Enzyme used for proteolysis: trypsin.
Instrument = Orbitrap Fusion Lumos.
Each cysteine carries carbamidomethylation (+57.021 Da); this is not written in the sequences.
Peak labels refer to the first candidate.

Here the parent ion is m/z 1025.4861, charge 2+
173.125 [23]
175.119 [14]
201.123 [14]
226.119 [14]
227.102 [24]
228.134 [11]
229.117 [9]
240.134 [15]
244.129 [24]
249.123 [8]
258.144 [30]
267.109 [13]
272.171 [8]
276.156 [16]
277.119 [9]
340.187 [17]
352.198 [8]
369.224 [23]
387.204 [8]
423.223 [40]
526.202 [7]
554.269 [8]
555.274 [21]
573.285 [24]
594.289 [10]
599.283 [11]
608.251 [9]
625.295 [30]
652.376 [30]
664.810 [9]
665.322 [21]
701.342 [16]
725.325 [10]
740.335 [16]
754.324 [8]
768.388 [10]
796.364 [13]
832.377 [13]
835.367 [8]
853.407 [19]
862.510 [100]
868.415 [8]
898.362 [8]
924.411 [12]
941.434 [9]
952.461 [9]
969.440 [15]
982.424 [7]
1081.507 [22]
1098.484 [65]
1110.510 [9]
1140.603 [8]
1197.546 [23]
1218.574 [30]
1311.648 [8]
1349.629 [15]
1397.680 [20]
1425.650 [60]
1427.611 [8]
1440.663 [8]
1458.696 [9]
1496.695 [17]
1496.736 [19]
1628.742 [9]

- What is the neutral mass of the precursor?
  The m/z less the proton mass (1.00728), all multiplied by 2, is 2048.958 Da.

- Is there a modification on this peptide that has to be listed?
  No, none to report.

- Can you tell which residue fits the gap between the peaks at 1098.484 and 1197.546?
  Difference 99.062, in line with valine (V) (residue mass 99.068).

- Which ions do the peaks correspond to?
  173.125	a2
201.123	b2
229.117	internal LD
244.129	internal DK
249.123	internal FE-CO
258.144	y2-H2O
267.109	internal HE
276.156	y2
277.119	internal FE
423.223	y3
526.202	internal EQMH
554.269	y4
555.274	b5-H2O
573.285	b5
599.283	b10 2+
625.295	y5
701.342	b6
740.335	y6
832.377	b7
853.407	y7
952.461	y8
969.440	b8
1081.507	y9
1098.484	b9
1197.546	b10
1218.574	y10
1349.629	y11
1425.650	b12
1496.695	b13

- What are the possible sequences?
  SLDKEQMHEVLDAMFEK, confident